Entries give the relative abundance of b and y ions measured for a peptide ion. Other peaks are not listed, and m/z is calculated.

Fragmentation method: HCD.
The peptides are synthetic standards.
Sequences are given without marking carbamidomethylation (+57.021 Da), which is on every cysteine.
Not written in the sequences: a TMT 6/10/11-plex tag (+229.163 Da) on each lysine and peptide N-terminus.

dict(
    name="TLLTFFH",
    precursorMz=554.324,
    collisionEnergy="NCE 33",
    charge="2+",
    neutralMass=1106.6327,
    msms=[
    (156.077, 100, "y1"),
    (303.145, 24, "y2"),
    (331.218, 4, "b1"),
    (444.302, 8, "b2"),
    (450.214, 4, "y3"),
    (551.261, 2, "y4"),
    (557.386, 16, "b3"),
    (658.434, 37, "b4"),
    (805.502, 47, "b5"),
    (952.570, 33, "b6")
]
)

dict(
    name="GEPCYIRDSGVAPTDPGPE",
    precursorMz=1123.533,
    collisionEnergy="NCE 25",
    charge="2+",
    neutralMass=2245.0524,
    msms=[
    (245.113, 2, "y2"),
    (399.187, 17, "y4"),
    (416.234, 5, "b2"),
    (712.315, 5, "y7"),
    (767.880, 1, "b12 2+"),
    (783.352, 2, "y8"),
    (924.443, 100, "b15 2+"),
    (1001.481, 2, "b17 2+"),
    (1026.474, 1, "y11"),
    (1220.593, 1, "b8")
]
)

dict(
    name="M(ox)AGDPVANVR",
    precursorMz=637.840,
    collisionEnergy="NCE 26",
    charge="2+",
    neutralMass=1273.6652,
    msms=[
    (175.119, 4, "y1"),
    (377.206, 4, "b1"),
    (620.291, 74, "b4"),
    (655.389, 100, "y6"),
    (816.412, 2, "b6"),
    (827.437, 2, "y8"),
    (887.449, 2, "b7"),
    (898.474, 4, "y9"),
    (1001.492, 1, "b8"),
    (1100.561, 2, "b9")
]
)

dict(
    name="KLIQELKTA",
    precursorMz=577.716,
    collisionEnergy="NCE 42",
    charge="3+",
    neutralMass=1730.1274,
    msms=[
    (191.103, 7, "y2"),
    (294.218, 62, "b1 2+"),
    (350.760, 96, "b2 2+"),
    (407.302, 66, "b3 2+"),
    (471.331, 54, "b4 2+"),
    (535.852, 100, "b5 2+"),
    (548.361, 49, "y3"),
    (587.428, 27, "b1"),
    (592.394, 29, "b6 2+"),
    (661.445, 32, "y4"),
    (700.512, 17, "b2"),
    (790.487, 27, "y5"),
    (813.596, 12, "b3"),
    (918.546, 33, "y6"),
    (941.655, 8, "b4"),
    (1031.630, 12, "y7"),
    (1070.697, 13, "b5"),
    (1144.714, 9, "y8"),
    (1183.781, 6, "b6")
]
)

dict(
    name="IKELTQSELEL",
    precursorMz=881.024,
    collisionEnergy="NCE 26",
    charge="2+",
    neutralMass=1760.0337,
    msms=[
    (261.145, 2, "y2"),
    (343.254, 3, "b1"),
    (374.229, 2, "y3"),
    (522.347, 3, "b5 2+"),
    (586.376, 11, "b6 2+"),
    (629.892, 10, "b7 2+"),
    (694.414, 63, "b8 2+"),
    (700.512, 1, "b2"),
    (750.956, 69, "b9 2+"),
    (815.477, 100, "b10 2+"),
    (829.555, 2, "b3"),
    (942.639, 3, "b4"),
    (1043.687, 2, "b5"),
    (1171.745, 3, "b6"),
    (1258.777, 1, "b7"),
    (1387.820, 3, "b8"),
    (1418.794, 1, "y10"),
    (1500.904, 1, "b9")
]
)

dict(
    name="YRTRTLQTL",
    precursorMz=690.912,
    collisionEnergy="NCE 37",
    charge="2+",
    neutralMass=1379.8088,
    msms=[
    (132.102, 25, "y1"),
    (233.150, 52, "y2"),
    (393.234, 25, "b1"),
    (403.745, 34, "b4 2+"),
    (454.269, 7, "b5 2+"),
    (494.799, 9, "y8 2+"),
    (510.811, 41, "b6 2+"),
    (549.335, 18, "b2"),
    (574.841, 66, "b7 2+"),
    (575.340, 75, "y5"),
    (625.364, 100, "b8 2+"),
    (731.441, 18, "y6"),
    (806.483, 7, "b4"),
    (832.489, 43, "y7"),
    (988.590, 9, "y8")
]
)

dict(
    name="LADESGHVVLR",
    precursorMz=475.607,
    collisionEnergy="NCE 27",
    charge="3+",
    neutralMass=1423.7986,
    msms=[
    (175.119, 21, "y1"),
    (288.203, 13, "y2"),
    (312.203, 81, "y5 2+"),
    (340.714, 30, "y6 2+"),
    (343.254, 4, "b1"),
    (384.230, 62, "y7 2+"),
    (387.271, 70, "y3"),
    (414.291, 6, "b2"),
    (448.751, 47, "y8 2+"),
    (470.240, 100, "b7 2+"),
    (486.340, 94, "y4"),
    (506.265, 4, "y9 2+"),
    (519.775, 28, "b8 2+"),
    (529.318, 57, "b3"),
    (541.783, 5, "y10 2+"),
    (569.309, 13, "b9 2+"),
    (623.399, 10, "y5"),
    (625.851, 4, "b10 2+"),
    (658.361, 25, "b4"),
    (680.420, 8, "y6"),
    (745.393, 8, "b5"),
    (767.452, 4, "y7"),
    (802.414, 34, "b6")
]
)

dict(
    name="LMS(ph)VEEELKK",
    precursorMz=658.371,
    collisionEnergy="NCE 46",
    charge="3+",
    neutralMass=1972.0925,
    msms=[
    (343.254, 100, "b1"),
    (367.270, 3, "y2 2+"),
    (376.276, 73, "y1"),
    (423.812, 11, "y3 2+"),
    (474.295, 25, "b2"),
    (488.334, 6, "y4 2+"),
    (552.855, 2, "y5 2+"),
    (617.376, 2, "y6 2+"),
    (733.534, 6, "y2"),
    (846.618, 3, "y3"),
    (975.660, 2, "y4"),
    (1233.745, 2, "y6")
]
)

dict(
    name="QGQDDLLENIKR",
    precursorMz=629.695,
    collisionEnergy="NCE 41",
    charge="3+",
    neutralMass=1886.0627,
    msms=[
    (175.119, 88, "y1"),
    (323.234, 2, "y3 2+"),
    (358.229, 28, "b1"),
    (380.256, 23, "y4 2+"),
    (415.250, 9, "b2"),
    (444.777, 2, "y5 2+"),
    (501.319, 7, "y6 2+"),
    (532.377, 5, "y2"),
    (543.309, 14, "b3"),
    (557.861, 44, "y7 2+"),
    (615.374, 28, "y8 2+"),
    (658.336, 26, "b4"),
    (672.888, 2, "y9 2+"),
    (759.504, 9, "y4"),
    (765.428, 21, "y11 2+"),
    (773.363, 100, "b5"),
    (886.447, 33, "b6"),
    (888.546, 12, "y5"),
    (999.531, 9, "b7"),
    (1001.630, 12, "y6"),
    (1114.715, 5, "y7"),
    (1128.573, 7, "b8"),
    (1229.741, 2, "y8"),
    (1242.616, 9, "b9"),
    (1344.768, 5, "y9"),
    (1355.700, 5, "b10"),
    (1529.849, 5, "y11")
]
)

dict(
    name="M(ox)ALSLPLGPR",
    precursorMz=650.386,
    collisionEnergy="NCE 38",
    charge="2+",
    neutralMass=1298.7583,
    msms=[
    (175.119, 52, "y1"),
    (272.172, 19, "y2"),
    (329.193, 27, "y3"),
    (377.206, 31, "b1"),
    (442.277, 4, "y4"),
    (448.243, 13, "b2"),
    (539.330, 58, "y5"),
    (561.327, 12, "b3"),
    (648.359, 25, "b4"),
    (652.414, 28, "y6"),
    (739.446, 49, "y7"),
    (761.443, 34, "b5"),
    (852.530, 39, "y8"),
    (923.567, 100, "y9"),
    (971.580, 7, "b7"),
    (1028.601, 3, "b8")
]
)

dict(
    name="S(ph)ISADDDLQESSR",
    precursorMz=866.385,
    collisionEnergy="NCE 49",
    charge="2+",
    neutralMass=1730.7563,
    msms=[
    (175.119, 100, "y1"),
    (262.151, 23, "y2"),
    (349.183, 42, "y3"),
    (397.169, 14, "b1"),
    (478.226, 13, "y4"),
    (606.284, 10, "y5"),
    (719.368, 45, "y6"),
    (834.395, 12, "y7"),
    (949.422, 6, "y8")
]
)

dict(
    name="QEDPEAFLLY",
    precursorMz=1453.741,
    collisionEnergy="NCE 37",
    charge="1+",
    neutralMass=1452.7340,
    msms=[
    (358.229, 18, "b1"),
    (487.271, 18, "b2"),
    (602.298, 100, "b3"),
    (699.351, 3, "b4"),
    (828.394, 26, "b5"),
    (899.431, 20, "b6"),
    (1046.499, 13, "b7"),
    (1159.583, 4, "b8")
]
)